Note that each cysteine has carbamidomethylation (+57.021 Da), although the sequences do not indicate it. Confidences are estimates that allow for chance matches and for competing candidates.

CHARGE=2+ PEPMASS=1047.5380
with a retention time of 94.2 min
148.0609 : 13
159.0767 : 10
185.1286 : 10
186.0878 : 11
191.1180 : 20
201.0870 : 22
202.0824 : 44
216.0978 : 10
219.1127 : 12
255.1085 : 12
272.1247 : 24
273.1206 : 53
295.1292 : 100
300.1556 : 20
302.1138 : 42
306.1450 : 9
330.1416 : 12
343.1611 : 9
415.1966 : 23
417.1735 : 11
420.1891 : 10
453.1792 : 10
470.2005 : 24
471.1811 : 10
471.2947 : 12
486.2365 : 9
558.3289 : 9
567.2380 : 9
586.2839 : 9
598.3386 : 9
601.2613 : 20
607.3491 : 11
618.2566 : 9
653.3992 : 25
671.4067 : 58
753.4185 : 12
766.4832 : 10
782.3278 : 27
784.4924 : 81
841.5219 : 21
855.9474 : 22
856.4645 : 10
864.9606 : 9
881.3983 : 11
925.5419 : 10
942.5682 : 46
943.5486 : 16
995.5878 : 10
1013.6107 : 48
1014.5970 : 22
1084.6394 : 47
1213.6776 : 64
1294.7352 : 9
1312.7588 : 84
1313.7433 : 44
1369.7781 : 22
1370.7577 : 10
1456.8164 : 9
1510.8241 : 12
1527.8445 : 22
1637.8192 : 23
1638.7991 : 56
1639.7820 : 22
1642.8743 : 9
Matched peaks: {"148.0609": "y1", "295.1292": "y2", "567.2380": "y5", "782.3278": "y8", "881.3983": "y9", "471.2947": "b4", "558.3289": "b5", "671.4067": "b6", "784.4924": "b7", "841.5219": "b8", "942.5682": "b9", "1013.6107": "b10", "1084.6394": "b11", "1213.6776": "b12", "607.3491": "b12^2+", "1312.7588": "b13", "1369.7781": "b14", "1456.8164": "b15", "1527.8445": "b16", "864.9606": "b18^2+", "653.3992": "b6-H2O", "766.4832": "b7-H2O", "925.5419": "b9-NH3", "995.5878": "b10-H2O", "598.3386": "b12-H2O^2+", "1294.7352": "b13-H2O", "1510.8241": "b16-NH3", "855.9474": "b18-H2O^2+", "159.0767": "internal GT", "186.0878": "internal AN", "191.1180": "internal AF-CO", "201.0870": "internal AE", "202.0824": "internal NS", "216.0978": "internal QS", "219.1127": "internal AF", "255.1085": "internal SAN-H2O", "272.1247": "internal AAE", "273.1206": "internal SAN", "300.1556": "internal AEV", "306.1450": "internal SAF", "330.1416": "internal GSAN", "420.1891": "internal NSAF"}
Assignment: KTLQSILGTAAEVGSANSAFE
Match confidence: 0.99
Next best: none found
Mods: none | Elemental formula: C90H148N24O33 | Calculated monoisotopic mass: 2093.0641 Da | Error: -1.2 ppm | Cleavages seen: 16 of 20 | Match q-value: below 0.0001

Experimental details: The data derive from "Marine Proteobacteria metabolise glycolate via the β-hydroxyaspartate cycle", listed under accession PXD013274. The origin of the sample is Paracoccus denitrificans PD1222. The proteins underwent trypsin digestion. The instrument was Q Exactive.